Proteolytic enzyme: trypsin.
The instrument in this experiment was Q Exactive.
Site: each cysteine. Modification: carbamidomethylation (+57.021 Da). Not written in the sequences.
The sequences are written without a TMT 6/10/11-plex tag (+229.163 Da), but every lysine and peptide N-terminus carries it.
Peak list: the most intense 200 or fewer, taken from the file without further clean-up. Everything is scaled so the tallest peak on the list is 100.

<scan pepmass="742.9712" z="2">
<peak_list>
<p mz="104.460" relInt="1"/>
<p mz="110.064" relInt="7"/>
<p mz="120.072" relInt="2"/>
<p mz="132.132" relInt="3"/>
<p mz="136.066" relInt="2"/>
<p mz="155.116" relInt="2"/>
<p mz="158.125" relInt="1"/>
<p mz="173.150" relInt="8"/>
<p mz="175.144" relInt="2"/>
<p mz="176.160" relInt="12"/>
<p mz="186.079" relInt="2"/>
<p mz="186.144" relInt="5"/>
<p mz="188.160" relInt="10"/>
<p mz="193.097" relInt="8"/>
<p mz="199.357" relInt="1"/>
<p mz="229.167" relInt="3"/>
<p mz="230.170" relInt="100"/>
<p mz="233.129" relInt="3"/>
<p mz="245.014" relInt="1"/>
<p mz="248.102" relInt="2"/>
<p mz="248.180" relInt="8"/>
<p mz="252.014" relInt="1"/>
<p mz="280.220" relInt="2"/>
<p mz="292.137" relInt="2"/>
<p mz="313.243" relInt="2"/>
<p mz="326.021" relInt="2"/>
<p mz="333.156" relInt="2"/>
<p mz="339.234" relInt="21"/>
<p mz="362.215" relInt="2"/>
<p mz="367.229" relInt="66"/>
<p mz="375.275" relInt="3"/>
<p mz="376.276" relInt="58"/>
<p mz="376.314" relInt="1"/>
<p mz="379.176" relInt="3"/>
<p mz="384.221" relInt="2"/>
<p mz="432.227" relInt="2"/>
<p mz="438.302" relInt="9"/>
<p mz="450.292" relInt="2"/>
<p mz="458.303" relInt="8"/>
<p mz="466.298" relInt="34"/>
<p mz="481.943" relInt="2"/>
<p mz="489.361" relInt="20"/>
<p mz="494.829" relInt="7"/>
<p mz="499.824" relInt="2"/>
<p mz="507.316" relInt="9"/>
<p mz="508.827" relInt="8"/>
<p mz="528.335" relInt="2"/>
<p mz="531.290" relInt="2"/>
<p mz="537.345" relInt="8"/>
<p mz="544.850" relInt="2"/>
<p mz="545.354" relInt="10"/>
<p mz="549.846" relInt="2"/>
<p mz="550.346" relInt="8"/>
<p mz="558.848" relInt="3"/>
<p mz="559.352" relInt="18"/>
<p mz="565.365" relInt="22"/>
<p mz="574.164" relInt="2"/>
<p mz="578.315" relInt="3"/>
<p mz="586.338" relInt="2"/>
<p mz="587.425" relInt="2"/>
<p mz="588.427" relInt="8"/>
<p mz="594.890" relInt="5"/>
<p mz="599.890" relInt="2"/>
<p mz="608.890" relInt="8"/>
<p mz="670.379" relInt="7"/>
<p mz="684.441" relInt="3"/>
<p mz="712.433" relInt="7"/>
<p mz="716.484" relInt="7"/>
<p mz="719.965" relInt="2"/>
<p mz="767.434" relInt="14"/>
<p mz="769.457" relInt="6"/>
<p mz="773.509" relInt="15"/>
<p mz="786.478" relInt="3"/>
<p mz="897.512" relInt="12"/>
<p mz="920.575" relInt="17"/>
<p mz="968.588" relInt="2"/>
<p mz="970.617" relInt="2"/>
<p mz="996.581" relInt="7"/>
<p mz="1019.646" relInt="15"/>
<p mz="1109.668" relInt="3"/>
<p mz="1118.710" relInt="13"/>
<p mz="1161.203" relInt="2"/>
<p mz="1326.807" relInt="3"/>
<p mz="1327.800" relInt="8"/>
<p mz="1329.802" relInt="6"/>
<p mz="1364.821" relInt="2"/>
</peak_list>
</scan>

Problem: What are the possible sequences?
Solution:
  HVVFGQVIK | near certain, 99%

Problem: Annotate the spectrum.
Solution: 230.170 intact tag; 333.156 int. FGQ; 339.234 a1; 367.229 b1; 376.276 y1; 432.227 int. VFGQ; 438.302 a2; 466.298 b2; 489.361 y2; 565.365 b3; 588.427 y3; 684.441 a4; 712.433 b4; 716.484 y4; 769.457 b5; 773.509 y5; 897.512 b6; 920.575 y6; 968.588 a7; 996.581 b7; 1019.646 y7; 1109.668 b8; 1118.710 y8